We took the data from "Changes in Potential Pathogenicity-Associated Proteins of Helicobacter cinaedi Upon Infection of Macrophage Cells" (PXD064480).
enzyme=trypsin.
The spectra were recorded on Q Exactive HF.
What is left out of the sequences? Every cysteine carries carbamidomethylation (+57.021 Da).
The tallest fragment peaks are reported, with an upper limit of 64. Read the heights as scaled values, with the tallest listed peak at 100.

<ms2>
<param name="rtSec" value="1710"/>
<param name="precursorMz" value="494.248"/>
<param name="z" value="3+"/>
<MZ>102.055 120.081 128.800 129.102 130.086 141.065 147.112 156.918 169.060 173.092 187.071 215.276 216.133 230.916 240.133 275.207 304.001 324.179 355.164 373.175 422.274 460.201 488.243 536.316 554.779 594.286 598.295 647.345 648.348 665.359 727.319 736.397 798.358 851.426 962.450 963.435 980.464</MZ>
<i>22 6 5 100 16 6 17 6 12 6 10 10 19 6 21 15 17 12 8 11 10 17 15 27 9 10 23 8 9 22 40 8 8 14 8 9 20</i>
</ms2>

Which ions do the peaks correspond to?
y1-H2O 129.102; b7-H2O 727.319; y4 536.316; y10²⁺ 598.295; y5 665.359; a1 102.055; y8 980.464; internal SK 216.133; internal SKED 460.201; y1 147.112; y1-NH3 130.086; precursor-H2O³⁺ 488.243; y2 275.207; y7 851.426; b2-H2O 169.060; y5-H2O²⁺ 324.179; b4 373.175; b2 187.071; y3 422.274; y8-NH3 963.435; y9²⁺ 554.779; y8-H2O 962.450; y5-H2O 647.345; b4-H2O 355.164; y6 736.397; b8-H2O 798.358; immonium F 120.081

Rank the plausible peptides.
EGVSKEDAENFKK
Match probability: 99%

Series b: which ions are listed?
b2 and b4.

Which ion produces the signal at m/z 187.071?
m/z 187.071 represents b2, namely the first 2 residues (EG), charge 1+.

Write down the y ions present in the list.
y1, y2, y3, y4, y5, y6, y7, y8, y9 and y10.